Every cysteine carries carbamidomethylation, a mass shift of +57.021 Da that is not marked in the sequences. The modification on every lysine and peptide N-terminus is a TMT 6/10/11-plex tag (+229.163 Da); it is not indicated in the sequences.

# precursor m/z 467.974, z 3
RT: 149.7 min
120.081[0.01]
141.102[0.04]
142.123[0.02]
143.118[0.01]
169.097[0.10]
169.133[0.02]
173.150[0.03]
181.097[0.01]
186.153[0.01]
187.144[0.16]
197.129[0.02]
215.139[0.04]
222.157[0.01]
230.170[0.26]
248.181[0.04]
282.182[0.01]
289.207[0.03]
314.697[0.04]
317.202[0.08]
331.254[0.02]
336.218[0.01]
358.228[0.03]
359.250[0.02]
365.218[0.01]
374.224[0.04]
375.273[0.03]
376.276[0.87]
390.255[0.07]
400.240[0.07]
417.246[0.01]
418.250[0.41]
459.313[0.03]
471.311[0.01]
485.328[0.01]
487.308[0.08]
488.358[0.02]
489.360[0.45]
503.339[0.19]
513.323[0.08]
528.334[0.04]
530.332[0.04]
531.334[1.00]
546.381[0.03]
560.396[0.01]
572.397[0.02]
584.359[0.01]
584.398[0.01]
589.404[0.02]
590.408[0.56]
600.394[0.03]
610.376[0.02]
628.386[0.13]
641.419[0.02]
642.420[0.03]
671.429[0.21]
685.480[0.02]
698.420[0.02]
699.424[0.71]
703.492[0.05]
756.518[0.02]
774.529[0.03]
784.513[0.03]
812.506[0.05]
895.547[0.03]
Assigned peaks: y1 at 376.276, y2 at 489.360, y3 at 590.408, y4 at 703.492, y5 at 774.529, b1 at 317.202, b2 at 418.250, b3 at 531.334, b4 at 628.386, b5 at 699.424, b6 at 812.506, y1-17 at 359.250, y3-18 at 572.397, y4-18 at 685.480, y5-18 at 756.518, b2-18 at 400.240, b3-18 at 513.323, b4-18 at 610.376, b7-18 at 895.547, a1 at 289.207, a2 at 390.255, a3 at 503.339, a4 at 600.394, a5 at 671.429, a6 at 784.513, int(PA-28) at 141.102, int(PA) at 169.097, int(TL-28) at 187.144, int(TL-18) at 197.129, int(TL) at 215.139, int(LPA) at 282.182, intact tag at 230.170
Peptide matches:
- STLPAITLK (firm, 99%)
Modified residues: only the fixed ones
Bonds covered: 8 of 8
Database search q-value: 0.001
Protein: Cathepsin D (CTSD, P07339)
Protein positions: 333-341

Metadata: The sample derives from Homo sapiens. Conditions of this sample: material: lung tissue; clinical group: never-smoker lung adenocarcinoma without EGFR or ALK alteration; extract: tryptic peptides, high-pH reversed-phase fraction, global proteome; fraction: 23. For digestion, trypsin was used. Instrument and fragmentation method: Q Exactive, HCD.